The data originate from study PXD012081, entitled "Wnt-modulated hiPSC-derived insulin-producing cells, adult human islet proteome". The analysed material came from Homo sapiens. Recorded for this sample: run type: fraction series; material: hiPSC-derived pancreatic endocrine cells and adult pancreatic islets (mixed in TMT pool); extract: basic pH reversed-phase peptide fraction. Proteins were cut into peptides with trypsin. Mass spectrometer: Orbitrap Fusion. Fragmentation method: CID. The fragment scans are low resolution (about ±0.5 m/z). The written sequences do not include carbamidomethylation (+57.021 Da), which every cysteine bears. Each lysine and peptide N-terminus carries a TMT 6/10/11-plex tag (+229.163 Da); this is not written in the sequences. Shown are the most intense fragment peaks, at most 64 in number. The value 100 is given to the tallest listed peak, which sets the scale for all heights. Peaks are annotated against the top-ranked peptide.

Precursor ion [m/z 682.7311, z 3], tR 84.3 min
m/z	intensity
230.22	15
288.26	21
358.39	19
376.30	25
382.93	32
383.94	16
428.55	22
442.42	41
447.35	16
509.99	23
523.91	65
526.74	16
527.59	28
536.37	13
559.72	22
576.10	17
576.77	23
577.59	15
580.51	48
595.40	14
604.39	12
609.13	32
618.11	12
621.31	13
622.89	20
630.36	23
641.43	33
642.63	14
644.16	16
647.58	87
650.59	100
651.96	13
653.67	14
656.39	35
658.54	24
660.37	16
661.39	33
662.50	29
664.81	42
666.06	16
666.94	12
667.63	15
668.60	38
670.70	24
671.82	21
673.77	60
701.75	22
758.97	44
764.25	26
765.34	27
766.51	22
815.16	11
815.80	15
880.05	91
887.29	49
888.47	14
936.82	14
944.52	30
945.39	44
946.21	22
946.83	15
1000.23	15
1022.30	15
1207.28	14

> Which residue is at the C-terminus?
Arginine [R].

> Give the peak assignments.
288.26 is y2 +LR, 887.29 is y8, 618.11 is y11++ +AYL, 358.39 is b2++ +KQ, 442.42 is b4++ +PA, 523.91 is b5++ +Y, 580.51 is b6++ +L, 609.13 is b7++ +G, 758.97 is b10++ +GEN, 815.80 is b11++ +L, 880.05 is b12++ +E, 936.82 is b13++ +L, 888.47 is y8 isotope

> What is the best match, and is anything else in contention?
KQPAYLGGENLELR (99%)

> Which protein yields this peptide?
Chromodomain-helicase-DNA-binding protein 2 (CHD2, O14647), residues 472 to 485.

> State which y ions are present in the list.
y2, y8 and y11.